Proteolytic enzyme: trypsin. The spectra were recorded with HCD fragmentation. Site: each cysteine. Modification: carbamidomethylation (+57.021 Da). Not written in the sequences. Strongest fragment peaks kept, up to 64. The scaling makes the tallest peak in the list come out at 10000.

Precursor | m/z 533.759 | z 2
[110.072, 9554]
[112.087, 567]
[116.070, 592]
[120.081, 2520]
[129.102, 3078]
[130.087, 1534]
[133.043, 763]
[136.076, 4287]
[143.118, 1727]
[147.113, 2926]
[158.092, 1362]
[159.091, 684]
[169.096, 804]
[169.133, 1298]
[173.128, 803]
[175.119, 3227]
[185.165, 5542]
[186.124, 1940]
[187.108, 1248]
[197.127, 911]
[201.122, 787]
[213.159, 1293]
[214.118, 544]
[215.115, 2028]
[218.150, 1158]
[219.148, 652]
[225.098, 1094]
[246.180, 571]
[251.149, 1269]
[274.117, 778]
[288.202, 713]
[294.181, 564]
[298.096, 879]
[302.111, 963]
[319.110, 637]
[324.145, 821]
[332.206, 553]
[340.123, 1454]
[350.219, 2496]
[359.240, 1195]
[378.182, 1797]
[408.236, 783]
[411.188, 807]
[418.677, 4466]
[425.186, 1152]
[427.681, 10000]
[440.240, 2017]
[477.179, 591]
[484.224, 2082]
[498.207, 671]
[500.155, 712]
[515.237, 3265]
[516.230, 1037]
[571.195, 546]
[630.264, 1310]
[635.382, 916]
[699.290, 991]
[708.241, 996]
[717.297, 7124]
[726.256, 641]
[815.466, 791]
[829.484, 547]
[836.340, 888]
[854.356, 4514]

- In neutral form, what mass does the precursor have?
  1065.503 Da, calculated as (m/z − 1.00728) × 2.

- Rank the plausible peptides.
  VLHSDHCAK
Chance of being right: 0.99

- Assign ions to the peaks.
  147.113	y1 +K
218.150	y2 +A
378.182	y3 +C
515.237	y4 +H
630.264	y5 +D
717.297	y6 +S
854.356	y7 +H
427.681	y7++
484.224	y8++ +L
213.159	b2 +VL
350.219	b3 +H
425.186	b7++
129.102	y1-H2O
130.087	y1-NH3
201.122	y2-NH3
498.207	y4-NH3
699.290	y6-H2O
836.340	y7-H2O
418.677	y7-H2O++
332.206	b3-H2O
185.165	a2
225.098	internal HS
251.149	internal LH
298.096	internal HC
340.123	internal HSD
500.155	internal SDHC
110.072	H immonium
133.043	C(cam) immonium

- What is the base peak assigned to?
  For m/z 427.681, the assignment is y7++: the last 7 residues (HSDHCAK), charge 2+.